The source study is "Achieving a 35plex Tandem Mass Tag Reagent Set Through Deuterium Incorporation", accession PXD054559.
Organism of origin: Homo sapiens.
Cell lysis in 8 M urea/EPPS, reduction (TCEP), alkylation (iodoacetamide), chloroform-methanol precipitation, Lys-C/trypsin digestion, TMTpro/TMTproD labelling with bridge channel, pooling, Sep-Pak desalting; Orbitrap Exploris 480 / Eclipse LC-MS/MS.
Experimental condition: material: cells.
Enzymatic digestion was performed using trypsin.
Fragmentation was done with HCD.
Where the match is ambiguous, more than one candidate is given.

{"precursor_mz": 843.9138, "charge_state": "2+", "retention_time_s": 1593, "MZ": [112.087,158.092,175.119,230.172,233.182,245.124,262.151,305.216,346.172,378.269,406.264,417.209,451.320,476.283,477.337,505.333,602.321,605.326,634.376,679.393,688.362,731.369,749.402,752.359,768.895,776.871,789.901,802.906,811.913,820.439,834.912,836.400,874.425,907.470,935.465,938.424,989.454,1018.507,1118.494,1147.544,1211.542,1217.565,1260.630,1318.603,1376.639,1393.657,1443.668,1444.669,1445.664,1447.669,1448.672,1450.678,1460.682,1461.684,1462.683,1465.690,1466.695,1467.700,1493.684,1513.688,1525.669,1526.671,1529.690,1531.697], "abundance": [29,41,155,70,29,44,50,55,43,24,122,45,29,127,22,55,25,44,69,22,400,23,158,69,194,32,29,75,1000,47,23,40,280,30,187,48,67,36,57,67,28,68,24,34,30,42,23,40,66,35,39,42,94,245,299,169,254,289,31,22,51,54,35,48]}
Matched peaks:
y1 +R: 175.119
y2 +S: 262.151
y4 +LT: 476.283
y5 +E: 605.326
y6 +M[Oxidation]: 752.359
y8 +AD: 938.424
b1 +[TMTpro]-T: 406.264
b2 +V: 505.333
b3 +E: 634.376
b4 +D: 749.402
b5 +A: 820.439
b6 +D: 935.465
b8 +M[Oxidation]E: 1211.542
y1-NH3: 158.092
y2-NH3: 245.124
y3-NH3: 346.172
y6-CH4SO: 688.362
y8-CH4SO: 874.425
y9-CH4SO: 989.454
y10-CH4SO: 1118.494
y11-CH4SO: 1217.565
b7-CH4SO: 1018.507
b8-CH4SO: 1147.544
b9-CH4SO: 1260.630
a1: 378.269
a2: 477.337
a6: 907.470
precursor-CH4SO^2+: 811.913
precursor-H2O^2+: 834.912
Imm-R-NH3: 112.087
tag ion: 305.216
Rank 1: [TMTpro]-TVEDADM[Oxidation]ELTSR
Posterior probability: 0.99
PTMs: a TMTpro tag on the N-terminus and oxidation on M7
Chemical formula: C62[13C]7H116N16[15N]2O28S
Calculated monoisotopic mass: 1685.8103 Da
Mass error: +1.6 ppm
Intensity explained: 58%
Organism: Homo sapiens
Measured neutral mass: 1685.813 Da
Order taken from the database: L9-T10